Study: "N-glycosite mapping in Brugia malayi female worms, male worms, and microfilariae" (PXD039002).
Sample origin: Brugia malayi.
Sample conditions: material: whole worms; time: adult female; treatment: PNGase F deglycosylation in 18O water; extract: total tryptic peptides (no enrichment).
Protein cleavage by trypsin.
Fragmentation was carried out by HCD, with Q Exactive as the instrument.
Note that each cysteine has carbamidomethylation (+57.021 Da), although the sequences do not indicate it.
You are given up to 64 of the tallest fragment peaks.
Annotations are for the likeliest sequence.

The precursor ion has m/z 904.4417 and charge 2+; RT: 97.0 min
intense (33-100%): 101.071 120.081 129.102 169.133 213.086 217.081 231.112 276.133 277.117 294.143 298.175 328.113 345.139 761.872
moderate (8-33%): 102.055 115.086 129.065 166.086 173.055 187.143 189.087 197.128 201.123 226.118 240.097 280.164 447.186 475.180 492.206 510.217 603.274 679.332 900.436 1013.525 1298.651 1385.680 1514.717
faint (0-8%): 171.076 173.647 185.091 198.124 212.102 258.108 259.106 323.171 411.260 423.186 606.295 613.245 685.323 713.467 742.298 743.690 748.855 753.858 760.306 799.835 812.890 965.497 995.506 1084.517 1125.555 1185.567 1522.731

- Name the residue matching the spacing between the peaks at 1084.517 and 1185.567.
  The interval measures 101.050 and matches threonine (T), residue mass 101.048.

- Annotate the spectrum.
  m/z 328.113: int. PDD
m/z 276.133: y2-H2O+
m/z 277.117: y2-NH3+
m/z 120.081: F immonium
m/z 294.143: y2+
m/z 761.872: y13++
m/z 298.175: int. PVT
m/z 345.139: int. SEQ
m/z 101.071: Q immonium
m/z 1298.651: b12+
m/z 280.164: int. PVT-H2O
m/z 166.086: y1+
m/z 603.274: int. PDDFK
m/z 475.180: int. PDDF
m/z 1514.717: b14+
m/z 492.206: y4-H2O+
m/z 510.217: y4+
m/z 102.055: E immonium
m/z 173.055: b2+
m/z 1385.680: b13+
m/z 760.306: b7+
m/z 423.186: y3+
m/z 812.890: b15-H2O++
m/z 411.260: int. PVTI
m/z 1185.567: b11+
m/z 1522.731: y13+
m/z 613.245: b6+
m/z 1084.517: b10+
m/z 748.855: b14-H2O++
m/z 742.298: b7-H2O+

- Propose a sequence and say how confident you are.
  1. GDLPDDFKPVTISEQF - confident, 99%

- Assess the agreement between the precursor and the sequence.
  Against the calculated m/z of 904.4411, the error is +0.7 ppm.

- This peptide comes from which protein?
  UNC-52/Perlecan, putative (Bm8494, A0A4E9FES7), residues 2116 to 2131; it is shared, with other genes numbering 1.

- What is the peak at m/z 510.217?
  At m/z 510.217 the ion is y4+, which denotes the last 4 residues (SEQF), charge 1+.

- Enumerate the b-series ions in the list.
  b2, b6, b7, b10, b11, b12, b13 and b14.